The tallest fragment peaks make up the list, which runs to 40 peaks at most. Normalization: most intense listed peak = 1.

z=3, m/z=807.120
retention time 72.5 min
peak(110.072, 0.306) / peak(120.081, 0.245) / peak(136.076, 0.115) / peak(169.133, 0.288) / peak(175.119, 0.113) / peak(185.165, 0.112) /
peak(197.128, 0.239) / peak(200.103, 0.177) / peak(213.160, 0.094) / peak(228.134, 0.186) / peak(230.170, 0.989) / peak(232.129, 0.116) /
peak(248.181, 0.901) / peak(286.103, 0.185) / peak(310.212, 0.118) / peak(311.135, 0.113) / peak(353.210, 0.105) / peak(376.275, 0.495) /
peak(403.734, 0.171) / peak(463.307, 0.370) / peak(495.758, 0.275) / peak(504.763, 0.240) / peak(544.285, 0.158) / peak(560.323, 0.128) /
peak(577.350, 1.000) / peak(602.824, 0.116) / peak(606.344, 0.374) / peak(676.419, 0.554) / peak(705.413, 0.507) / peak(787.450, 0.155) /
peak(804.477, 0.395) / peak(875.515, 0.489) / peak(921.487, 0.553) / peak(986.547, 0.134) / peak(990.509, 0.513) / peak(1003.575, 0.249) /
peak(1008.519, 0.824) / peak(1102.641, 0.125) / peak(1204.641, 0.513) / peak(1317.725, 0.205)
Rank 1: (+229.16)-FTQVTDSPVLVQAQVNSK(+229.16) - 99%
Mods: a TMT 6/10/11-plex tag on the N-terminus and a TMT 6/10/11-plex tag on K18 | Formula: C102[13C]8H181N25[15N]2O33 | Theoretical neutral mass: 2418.3524 Da | Matched intensity: 77% | Bonds covered: 13 of 17 | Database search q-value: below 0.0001 | Taxon: Equus caballus | Measured neutral mass: 2418.338 Da | Residues the ladder does not order: F1-Q3, T5-D6, P8-V9
Interpreted peaks:
* 120.081 = immonium F
* 169.133 = int. PV-CO
* 185.165 = int. VL-CO
* 197.128 = int. PV
* 200.103 = int. QA
* 213.160 = int. VL
* 228.134 = int. QV
* 230.170 = tag ion
* 310.212 = int. PVL
* 376.275 = y_1+
* 463.307 = y_2+
* 560.323 = y_3-NH3+
* 577.350 = y_3+
* 606.344 = b_3+
* 676.419 = y_4+
* 705.413 = b_4+
* 787.450 = y_5-NH3+
* 804.477 = y_5+
* 875.515 = y_6+
* 921.487 = b_6+
* 986.547 = y_7-NH3+
* 990.509 = b_7-H2O+
* 1003.575 = y_7+
* 1008.519 = b_7+
* 1102.641 = y_8+
* 1204.641 = b_9+
* 1317.725 = b_10+

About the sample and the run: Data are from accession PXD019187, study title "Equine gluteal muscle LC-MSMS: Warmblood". The specimen is from Equus caballus. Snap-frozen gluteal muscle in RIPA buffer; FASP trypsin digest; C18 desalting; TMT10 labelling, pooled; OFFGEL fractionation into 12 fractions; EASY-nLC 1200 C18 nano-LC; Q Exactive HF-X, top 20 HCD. Proteolysis was carried out with trypsin.